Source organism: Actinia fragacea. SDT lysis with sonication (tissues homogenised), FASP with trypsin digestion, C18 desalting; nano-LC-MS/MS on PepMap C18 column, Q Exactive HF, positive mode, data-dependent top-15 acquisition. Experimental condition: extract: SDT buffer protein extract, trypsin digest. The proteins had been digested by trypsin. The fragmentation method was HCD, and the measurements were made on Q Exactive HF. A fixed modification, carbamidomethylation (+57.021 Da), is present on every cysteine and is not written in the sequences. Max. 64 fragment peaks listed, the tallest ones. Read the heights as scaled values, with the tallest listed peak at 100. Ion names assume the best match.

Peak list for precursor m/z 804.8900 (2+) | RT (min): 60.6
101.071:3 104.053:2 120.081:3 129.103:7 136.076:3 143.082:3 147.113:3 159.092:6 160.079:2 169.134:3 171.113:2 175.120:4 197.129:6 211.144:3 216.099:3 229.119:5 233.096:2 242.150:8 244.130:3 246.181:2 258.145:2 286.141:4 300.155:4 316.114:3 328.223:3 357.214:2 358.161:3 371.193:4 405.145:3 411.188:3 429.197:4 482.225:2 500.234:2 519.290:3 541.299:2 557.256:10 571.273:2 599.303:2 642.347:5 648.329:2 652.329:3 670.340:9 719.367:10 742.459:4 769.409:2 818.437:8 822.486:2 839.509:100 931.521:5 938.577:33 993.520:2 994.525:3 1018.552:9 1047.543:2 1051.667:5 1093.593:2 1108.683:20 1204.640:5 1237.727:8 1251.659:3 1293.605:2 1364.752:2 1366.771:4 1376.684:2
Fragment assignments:
| m/z | ion |
|---|---|
| 175.120 | y1 |
| 519.290 | y5 |
| 648.329 | y6 |
| 719.367 | y7 |
| 818.437 | y8 |
| 931.521 | y9 |
| 1018.552 | y10 |
| 1204.640 | y11 |
| 1376.684 | y13 |
| 233.096 | b2 |
| 405.145 | b4 |
| 104.053 | M immonium |
| 159.092 | W immonium |
Sequence: MTGDWSLVAESGLSR
Estimated probability: 0.99
Theoretical neutral mass: 1607.7614 Da; Precursor error: +2.5 ppm; Backbone bonds with an ion: 9 of 14; Source protein: beta-N-acetylhexosaminidase (LOC116300351, A0A6P8IF06); Residues: 229-243; Measured neutral mass: 1607.765 Da; Cleavage: one end was not made by the enzyme; Order not shown by the fragments: M1-T2, G3-D4, S11-S14